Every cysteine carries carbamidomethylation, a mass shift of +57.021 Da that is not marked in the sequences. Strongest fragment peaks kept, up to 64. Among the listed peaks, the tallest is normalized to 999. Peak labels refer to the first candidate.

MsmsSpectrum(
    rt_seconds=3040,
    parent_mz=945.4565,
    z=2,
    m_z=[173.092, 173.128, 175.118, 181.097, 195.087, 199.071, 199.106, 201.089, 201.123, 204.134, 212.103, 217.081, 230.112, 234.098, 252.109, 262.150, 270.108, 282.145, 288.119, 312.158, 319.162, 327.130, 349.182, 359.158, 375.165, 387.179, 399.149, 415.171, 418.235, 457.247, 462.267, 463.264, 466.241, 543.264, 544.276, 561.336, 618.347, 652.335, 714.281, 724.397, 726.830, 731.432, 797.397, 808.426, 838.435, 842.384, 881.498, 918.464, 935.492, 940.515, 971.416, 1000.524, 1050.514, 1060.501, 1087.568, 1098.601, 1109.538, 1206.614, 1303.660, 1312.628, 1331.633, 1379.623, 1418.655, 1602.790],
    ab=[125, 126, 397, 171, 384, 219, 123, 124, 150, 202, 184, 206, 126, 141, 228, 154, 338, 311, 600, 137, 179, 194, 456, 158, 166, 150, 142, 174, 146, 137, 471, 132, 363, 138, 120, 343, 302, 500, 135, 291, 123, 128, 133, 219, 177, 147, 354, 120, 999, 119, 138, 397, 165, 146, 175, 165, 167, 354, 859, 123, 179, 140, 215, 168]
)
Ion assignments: 1000.524 [y10]; 618.347 [y6]; 1418.655 [y14]; 204.134 [y2]; 1331.633 [y13]; 319.162 [y3]; 1087.568 [y11]; 201.123 [b2]; 418.235 [y4]; 312.158 [b3-18]; 731.432 [y7]; 173.128 [a2]; 544.276 [y11^2+]
Interpretation: ISEAASDESPGDISLVDGK
Estimated probability: 99%
Close rivals: none in contention
PTMs: none
Elemental formula: C78H128N20O34
Precursor error: +4.4 ppm
From protein: Calmin (CLMN, A0A6J2B2X9)
Location: 485-503
Neutral mass: 1888.898 Da

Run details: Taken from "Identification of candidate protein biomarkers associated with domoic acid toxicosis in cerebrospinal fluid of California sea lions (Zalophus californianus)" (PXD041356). The origin of the sample is Zalophus californianus. Proteomics of cerebrospinal fluid from stranded California sea lions to find candidate biomarkers of domoic acid toxicosis. Animals were grouped as acute toxicosis (n=8), chronic toxicosis (n=19) or no toxicosis (n=13), with 40 post-mortem CSF samples analysed label-free. Sample details: material: cerebrospinal fluid; setting: stranded animals in rehabilitation, collected post-mortem. The digest was prepared with trypsin. Spectra were acquired on Orbitrap Fusion Lumos.